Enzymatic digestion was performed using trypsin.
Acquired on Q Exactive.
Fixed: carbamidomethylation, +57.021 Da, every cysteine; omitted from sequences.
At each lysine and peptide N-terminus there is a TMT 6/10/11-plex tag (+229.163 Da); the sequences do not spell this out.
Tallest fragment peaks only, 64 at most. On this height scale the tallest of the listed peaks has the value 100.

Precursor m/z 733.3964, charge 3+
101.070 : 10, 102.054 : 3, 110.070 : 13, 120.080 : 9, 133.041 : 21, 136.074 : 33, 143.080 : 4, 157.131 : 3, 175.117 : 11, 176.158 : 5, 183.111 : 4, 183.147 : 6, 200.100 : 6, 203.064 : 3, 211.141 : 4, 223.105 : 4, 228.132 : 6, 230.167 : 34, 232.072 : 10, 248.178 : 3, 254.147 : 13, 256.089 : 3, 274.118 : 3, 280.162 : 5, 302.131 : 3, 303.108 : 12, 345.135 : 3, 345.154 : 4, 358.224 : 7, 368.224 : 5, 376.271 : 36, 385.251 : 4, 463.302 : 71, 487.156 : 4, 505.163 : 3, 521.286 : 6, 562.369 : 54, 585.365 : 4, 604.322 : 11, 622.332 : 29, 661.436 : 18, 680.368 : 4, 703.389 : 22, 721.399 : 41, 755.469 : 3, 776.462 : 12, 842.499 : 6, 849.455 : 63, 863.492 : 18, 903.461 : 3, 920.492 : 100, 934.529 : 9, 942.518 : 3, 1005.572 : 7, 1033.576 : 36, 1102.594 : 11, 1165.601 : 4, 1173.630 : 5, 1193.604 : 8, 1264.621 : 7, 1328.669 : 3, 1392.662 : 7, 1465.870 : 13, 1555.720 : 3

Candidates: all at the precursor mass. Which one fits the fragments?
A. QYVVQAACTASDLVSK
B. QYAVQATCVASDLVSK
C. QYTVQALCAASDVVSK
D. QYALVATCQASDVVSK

The answer is C, QYTVQALCAASDVVSK. Count of matched b and y ions: 5 for A, 6 for B, 17 for C and 9 for D.

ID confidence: almost certain, 99%
Assignments:
  101.070 imm. Q
  133.041 imm. C(cam)
  136.074 imm. Y
  143.080 internal AA
  200.100 internal QA
  203.064 internal SD
  228.132 internal VQ
  230.167 intact tag
  232.072 internal CA
  274.118 internal LC
  302.131 internal SDV
  303.108 internal CAA
  345.135 internal AASD
  345.154 internal ALC
  358.224 b1
  376.271 y1
  463.302 y2
  521.286 b2
  562.369 y3
  604.322 b3-H2O
  622.332 b3
  661.436 y4
  703.389 b4-H2O
  721.399 b4
  776.462 y5
  849.455 b5
  863.492 y6
  903.461 b6-NH3
  920.492 b6
  934.529 y7
  1005.572 y8
  1033.576 b7
  1165.601 y9
  1193.604 b8